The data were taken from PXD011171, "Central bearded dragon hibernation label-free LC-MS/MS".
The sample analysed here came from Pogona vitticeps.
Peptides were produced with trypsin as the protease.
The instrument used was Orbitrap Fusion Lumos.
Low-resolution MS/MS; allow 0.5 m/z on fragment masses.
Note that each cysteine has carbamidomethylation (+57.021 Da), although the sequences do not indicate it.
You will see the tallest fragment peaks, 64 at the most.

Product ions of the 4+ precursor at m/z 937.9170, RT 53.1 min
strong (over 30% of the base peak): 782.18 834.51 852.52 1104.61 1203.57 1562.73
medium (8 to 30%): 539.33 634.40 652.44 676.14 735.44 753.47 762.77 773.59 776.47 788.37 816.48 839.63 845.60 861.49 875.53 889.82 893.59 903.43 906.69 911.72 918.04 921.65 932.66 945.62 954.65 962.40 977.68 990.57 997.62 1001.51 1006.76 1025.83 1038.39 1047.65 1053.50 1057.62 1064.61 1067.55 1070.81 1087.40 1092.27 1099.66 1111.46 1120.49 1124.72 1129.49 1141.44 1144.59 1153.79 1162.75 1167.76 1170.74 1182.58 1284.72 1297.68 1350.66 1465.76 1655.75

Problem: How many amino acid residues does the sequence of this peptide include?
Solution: A total of 34 residues.

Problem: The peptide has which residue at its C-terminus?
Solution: Arginine, R.

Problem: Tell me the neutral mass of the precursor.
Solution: First m/z − 1.00728, then × 4: 3747.639 Da.

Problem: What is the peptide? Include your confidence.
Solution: ATAGHTITVSQDDGADDWETDPDFVNDVSEKEQR (almost certain)

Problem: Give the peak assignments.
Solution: 782.18 -> y13(2+); 1104.61 -> y9; 1562.73 -> y13; 1203.57 -> y10; 834.51 -> b9-H2O; 852.52 -> b9; 776.47 -> y6; 875.53 -> y7; 954.65 -> y16(2+); 921.65 -> b18(2+); 1162.75 -> y19(2+); 1350.66 -> y11; 990.57 -> y8; 1047.65 -> y17(2+); 735.44 -> b8-H2O; 1067.55 -> b11; 839.63 -> y14(2+); 652.44 -> b7; 1297.68 -> b13; 753.47 -> b8; 676.14 -> y11(2+); 634.40 -> b7-H2O; 539.33 -> b6; 1182.58 -> b12; 1655.75 -> b17; 1465.76 -> y12

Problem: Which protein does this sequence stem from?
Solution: Src substrate cortactin isoform X1 (CTTN, A0ABM5F9F7), residues 4 to 37.

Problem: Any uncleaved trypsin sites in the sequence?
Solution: 1 (after K31).